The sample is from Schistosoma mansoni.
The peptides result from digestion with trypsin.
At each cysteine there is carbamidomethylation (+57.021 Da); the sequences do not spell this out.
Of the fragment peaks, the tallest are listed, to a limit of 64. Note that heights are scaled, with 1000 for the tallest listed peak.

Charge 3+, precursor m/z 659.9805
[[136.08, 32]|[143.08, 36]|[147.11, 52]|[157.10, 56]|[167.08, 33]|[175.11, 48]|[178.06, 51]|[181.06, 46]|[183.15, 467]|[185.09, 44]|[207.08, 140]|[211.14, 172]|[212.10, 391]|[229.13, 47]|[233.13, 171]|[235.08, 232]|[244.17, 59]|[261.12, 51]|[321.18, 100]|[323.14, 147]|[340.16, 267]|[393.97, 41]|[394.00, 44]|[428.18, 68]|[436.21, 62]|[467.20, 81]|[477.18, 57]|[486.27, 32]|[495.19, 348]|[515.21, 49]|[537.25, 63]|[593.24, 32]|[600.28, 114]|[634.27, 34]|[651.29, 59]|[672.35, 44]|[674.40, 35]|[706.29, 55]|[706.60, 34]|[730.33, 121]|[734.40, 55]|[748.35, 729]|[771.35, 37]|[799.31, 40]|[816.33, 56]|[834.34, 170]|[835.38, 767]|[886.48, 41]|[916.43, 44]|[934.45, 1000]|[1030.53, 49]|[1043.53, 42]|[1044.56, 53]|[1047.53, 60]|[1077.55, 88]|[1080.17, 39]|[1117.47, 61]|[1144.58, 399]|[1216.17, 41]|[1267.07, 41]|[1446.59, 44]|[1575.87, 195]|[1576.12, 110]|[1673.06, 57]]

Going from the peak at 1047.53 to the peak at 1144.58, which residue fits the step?
The gap is 97.05, which matches proline (P), residue mass 97.05.

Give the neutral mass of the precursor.
Take the m/z, subtract 1.00728, multiply what remains by 3, and you get 1976.920 Da.

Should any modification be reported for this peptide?
Yes. To be listed: oxidation on M1.

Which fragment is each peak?
136.08 -> Y immonium, 147.11 -> y1, 157.10 -> internal SP-CO, 167.08 -> internal SP-H2O, 183.15 -> internal PI-CO, 185.09 -> internal SP, 207.08 -> a2, 211.14 -> internal PI, 212.10 -> internal PN, 233.13 -> internal PY-CO, 235.08 -> b2, 261.12 -> internal PY, 321.18 -> y3, 340.16 -> internal PNQ, 428.18 -> internal PNTD, 436.21 -> y4, 467.20 -> a4, 477.18 -> b4-H2O, 495.19 -> b4, 515.21 -> internal PNTDS, 537.25 -> y5, 600.28 -> internal PYPNQ, 634.27 -> y6-NH3, 651.29 -> y6, 706.29 -> b6, 730.33 -> y7-H2O, 748.35 -> y7, 816.33 -> b7-H2O, 834.34 -> b7, 835.38 -> y8, 916.43 -> y9-H2O, 934.45 -> y9, 1047.53 -> y10, 1144.58 -> y11

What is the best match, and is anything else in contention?
#1 M(+15.99)SPYPNQPIVSPNTDSSK, secure

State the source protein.
Ras-related protein Rab-25 (A0AA82N7T2), residues 194 to 211.